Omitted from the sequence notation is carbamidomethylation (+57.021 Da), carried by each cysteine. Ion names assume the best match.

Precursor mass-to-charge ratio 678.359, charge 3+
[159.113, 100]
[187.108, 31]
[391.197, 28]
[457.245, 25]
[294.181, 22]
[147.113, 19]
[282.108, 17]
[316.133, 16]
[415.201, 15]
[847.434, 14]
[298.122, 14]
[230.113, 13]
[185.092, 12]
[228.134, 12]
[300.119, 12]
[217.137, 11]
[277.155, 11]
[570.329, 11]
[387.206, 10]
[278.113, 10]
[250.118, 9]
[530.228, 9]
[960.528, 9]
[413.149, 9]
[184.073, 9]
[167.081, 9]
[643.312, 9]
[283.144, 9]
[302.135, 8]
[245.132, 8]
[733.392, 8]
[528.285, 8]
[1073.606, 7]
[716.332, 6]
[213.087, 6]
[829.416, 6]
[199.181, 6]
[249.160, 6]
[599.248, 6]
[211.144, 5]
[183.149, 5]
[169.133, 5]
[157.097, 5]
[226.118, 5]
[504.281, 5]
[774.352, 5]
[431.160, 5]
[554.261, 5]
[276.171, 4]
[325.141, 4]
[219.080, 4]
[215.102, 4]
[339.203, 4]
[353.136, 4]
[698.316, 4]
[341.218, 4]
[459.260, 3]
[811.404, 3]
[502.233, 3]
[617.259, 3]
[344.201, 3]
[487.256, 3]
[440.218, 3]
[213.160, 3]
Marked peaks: 147.113 -> y1, 294.181 -> y2, 457.245 -> y3, 570.329 -> y4, 733.392 -> y5, 847.434 -> y6, 960.528 -> y7, 1073.606 -> y8, 187.108 -> b2, 302.135 -> b3, 617.259 -> b6, 716.332 -> b7, 829.416 -> b8, 276.171 -> y2-18, 277.155 -> y2-17, 440.218 -> y3-17, 599.248 -> b6-18, 698.316 -> b7-18, 811.404 -> b8-18, 159.113 -> a2, 157.097 -> internal-PS-28, 167.081 -> internal-PS-18, 185.092 -> internal-PS, 213.087 -> internal-DP, 213.160 -> internal-VL, 215.102 -> internal-VD, 217.137 -> internal-LM-28, 219.080 -> internal-SM, 228.134 -> internal-LN, 245.132 -> internal-LM, 250.118 -> internal-NY-28, 278.113 -> internal-NY, 282.108 -> internal-DPS-18, 298.122 -> internal-PSM-18, 300.119 -> internal-DPS, 316.133 -> internal-PSM, 341.218 -> internal-LLN, 344.201 -> internal-MVL, 391.197 -> internal-LNY, 415.201 -> internal-PSMV, 431.160 -> internal-DPSM, 504.281 -> internal-LLNY, 528.285 -> internal-PSMVL, 554.261 -> internal-NYLY
Proposed peptide: SVDPSMVLMLLNYLYFK
Assignment confidence: 99%
Formula: C96H149N19O25S2
Matched intensity: 81%
Bond coverage: 13 of 16

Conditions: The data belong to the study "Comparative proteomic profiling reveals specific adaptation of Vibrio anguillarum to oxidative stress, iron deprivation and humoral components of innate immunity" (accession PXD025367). Recorded for this sample: organism: Vibrio anguillarum. Proteolytic enzyme: trypsin. Tandem mass spectra were obtained on Q Exactive by means of HCD fragmentation.